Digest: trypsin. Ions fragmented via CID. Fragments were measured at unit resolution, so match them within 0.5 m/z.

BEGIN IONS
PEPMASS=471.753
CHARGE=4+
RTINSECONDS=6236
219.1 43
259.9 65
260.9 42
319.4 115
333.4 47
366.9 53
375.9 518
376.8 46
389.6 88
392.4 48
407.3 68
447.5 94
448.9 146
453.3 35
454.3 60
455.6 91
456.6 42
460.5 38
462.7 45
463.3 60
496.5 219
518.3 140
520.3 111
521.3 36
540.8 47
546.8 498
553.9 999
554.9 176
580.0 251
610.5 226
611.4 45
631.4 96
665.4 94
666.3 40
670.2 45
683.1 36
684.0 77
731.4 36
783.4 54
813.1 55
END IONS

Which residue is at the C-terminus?
Residue: lysine (K).

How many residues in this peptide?
15 residues in total.

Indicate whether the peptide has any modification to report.
Negative.

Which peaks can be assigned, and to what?
219.1: a2+; 333.4: b5++; 389.6: b6++; 447.5: b7++; 455.6: b11+++; 496.5: y8++; 518.3: b4+; 520.3: y4+; 521.3: y4+ iso1; 546.8: y13+++; 553.9: y9++; 580.0: y14+++ or b14+++; 610.5: y10++; 631.4: y5-H2O+; 665.4: b5+; 666.3: b5+ iso1; 683.1: b11++; 684.0: y11++; 813.1: b13++

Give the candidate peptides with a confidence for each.
#1 FVRDFLDDKVEPYLK, probability 99%

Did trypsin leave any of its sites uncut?
Missed cleavage count: 2; located after R3 and K9.

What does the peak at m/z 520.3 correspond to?
The signal at m/z 520.3 is annotated y4+: the last 4 residues (PYLK), charge 1+.